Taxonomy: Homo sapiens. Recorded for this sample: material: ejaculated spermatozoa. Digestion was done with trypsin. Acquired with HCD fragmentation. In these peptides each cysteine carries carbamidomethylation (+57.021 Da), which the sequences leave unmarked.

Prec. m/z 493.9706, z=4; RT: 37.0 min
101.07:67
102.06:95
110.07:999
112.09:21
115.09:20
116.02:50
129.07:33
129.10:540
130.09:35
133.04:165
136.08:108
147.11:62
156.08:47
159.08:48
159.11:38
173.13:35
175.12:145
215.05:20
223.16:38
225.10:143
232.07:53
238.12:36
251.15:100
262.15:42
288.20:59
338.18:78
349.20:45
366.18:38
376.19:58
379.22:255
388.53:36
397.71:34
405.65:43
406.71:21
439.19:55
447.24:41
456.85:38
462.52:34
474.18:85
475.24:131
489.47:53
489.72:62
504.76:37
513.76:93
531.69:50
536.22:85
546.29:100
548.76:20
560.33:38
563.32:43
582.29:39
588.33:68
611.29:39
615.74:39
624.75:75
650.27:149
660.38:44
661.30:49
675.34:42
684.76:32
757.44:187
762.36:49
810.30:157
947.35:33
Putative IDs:
1. HSLHLHSVN[Deamidated]HCNCNSR - 99%
Mods: deamidation on N9
Calculated mass: 1971.8540 Da
Precursor error: -0.4 ppm
Backbone bonds with an ion: 14 of 15
From protein: Protein PROCA1 (PROCA1, Q8NCQ7)
Protein positions: 89-104
Organism: Homo sapiens
Order taken from the database: H1-S2
Peak annotations: imm(H) (110.07); imm(R-17) (112.09); imm(C(cam)) (133.04); y1 (175.12); internal-LH-28 (223.16); b2 (225.10); b4^2 (238.12); internal-LH (251.15); y2 (262.15); b3 (338.18); y3 (376.19); b10^3 (388.53); b7-18^2 (397.71); y6^2 (405.65); b7^2 (406.71); internal-HSVN[Deamidated] (439.19); b8-18^2 (447.24); y11^3 (462.52); y7^2 (474.18); b4 (475.24); parent-18^4 (489.47); parent-17^4 (489.72); b9-18^2 (504.76); b9^2 (513.76); y8^2 (531.69); y4 (536.22); a5 (560.33); b10^2 (582.29); b5 (588.33); y10-18^2 (615.74); y10^2 (624.75); y5 (650.27); y11-17^2 (684.76); y6 (810.30); y7 (947.35)